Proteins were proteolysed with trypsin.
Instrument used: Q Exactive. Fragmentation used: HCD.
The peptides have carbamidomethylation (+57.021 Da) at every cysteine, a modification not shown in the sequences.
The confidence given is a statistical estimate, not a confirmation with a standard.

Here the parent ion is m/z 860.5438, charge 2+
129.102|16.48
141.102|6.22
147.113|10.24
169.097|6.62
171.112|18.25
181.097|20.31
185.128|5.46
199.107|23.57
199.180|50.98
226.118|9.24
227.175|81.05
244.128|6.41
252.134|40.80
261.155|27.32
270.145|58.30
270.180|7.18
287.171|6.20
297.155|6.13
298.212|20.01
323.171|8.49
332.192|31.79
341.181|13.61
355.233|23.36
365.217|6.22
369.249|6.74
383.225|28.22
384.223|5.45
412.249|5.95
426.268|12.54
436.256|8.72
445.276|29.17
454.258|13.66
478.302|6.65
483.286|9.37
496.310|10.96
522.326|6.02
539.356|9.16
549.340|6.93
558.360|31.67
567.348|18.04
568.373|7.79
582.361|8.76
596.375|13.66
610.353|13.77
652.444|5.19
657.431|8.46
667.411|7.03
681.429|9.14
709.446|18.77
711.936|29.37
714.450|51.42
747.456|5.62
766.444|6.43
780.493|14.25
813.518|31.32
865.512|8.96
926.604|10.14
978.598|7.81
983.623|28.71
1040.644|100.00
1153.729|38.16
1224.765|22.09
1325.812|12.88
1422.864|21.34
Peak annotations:
y1 +K 147.113
y2 +N 261.155
y3 +A 332.192
y4 +L 445.276
y5 +L 558.360
y6 +V 657.431
y7 +G 714.450
y8 +V 813.518
y9 +L 926.604
y10 +G 983.623
y11 +G 1040.644
y12 +L 1153.729
y13 +A 1224.765
y14 +T 1325.812
y15 +P 1422.864
y15++ 711.936
y16++ +A 747.456
b2 +LL 227.175
b3 +A 298.212
b5 +PT 496.310
b6 +A 567.348
y1-H2O 129.102
y2-NH3 244.128
b5-H2O 478.302
b6-H2O 549.340
a2 199.180
a6 539.356
int. AP-CO 141.102
int. AP 169.097
int. LG 171.112
int. PT-H2O 181.097
int. LA 185.128
int. PT 199.107
int. APT-H2O 252.134
int. APT 270.145
int. GLV 270.180
int. APTA 341.181
int. LVGV 369.249
int. LAPT 383.225
Candidate peptides:
1. LLAPTALGGLVGVLLANK, 99%
Error: +4.2 ppm; Matched intensity: 80%; Cleavages seen: 16 of 17; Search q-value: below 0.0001; Neutral mass: 1719.073 Da